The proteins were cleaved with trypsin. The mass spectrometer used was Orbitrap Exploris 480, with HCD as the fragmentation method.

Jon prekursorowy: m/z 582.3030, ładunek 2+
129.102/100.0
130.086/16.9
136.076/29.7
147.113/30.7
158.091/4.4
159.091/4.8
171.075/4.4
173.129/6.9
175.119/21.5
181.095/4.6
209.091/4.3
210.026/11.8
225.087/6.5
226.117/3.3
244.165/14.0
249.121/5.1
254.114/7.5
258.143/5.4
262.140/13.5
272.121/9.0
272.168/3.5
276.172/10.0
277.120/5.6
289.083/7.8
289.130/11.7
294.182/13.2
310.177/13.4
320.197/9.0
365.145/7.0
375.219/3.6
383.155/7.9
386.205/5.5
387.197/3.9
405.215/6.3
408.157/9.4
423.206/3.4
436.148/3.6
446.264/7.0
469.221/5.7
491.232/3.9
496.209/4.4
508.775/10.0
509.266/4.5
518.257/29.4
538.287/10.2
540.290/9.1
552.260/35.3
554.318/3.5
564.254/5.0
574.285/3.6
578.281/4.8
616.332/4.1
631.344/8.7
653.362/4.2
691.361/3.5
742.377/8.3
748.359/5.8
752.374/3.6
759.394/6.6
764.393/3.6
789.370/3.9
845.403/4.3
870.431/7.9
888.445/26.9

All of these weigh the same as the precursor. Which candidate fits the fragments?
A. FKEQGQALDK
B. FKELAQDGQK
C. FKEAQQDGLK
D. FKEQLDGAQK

Chosen: A (FKEQGQALDK). Matches among the b and y ions: 10 for A, 6 for B, 6 for C and 8 for D.

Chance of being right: 90%
Annotation: 129.102 -> y1-H2O; 130.086 -> y1-NH3; 147.113 -> y1; 262.140 -> y2; 276.172 -> b2; 375.219 -> y3; 386.205 -> internal-KEQ; 405.215 -> b3; 446.264 -> y4; 508.775 -> y9^2+; 631.344 -> y6; 742.377 -> y7-NH3; 759.394 -> y7; 870.431 -> y8-H2O; 888.445 -> y8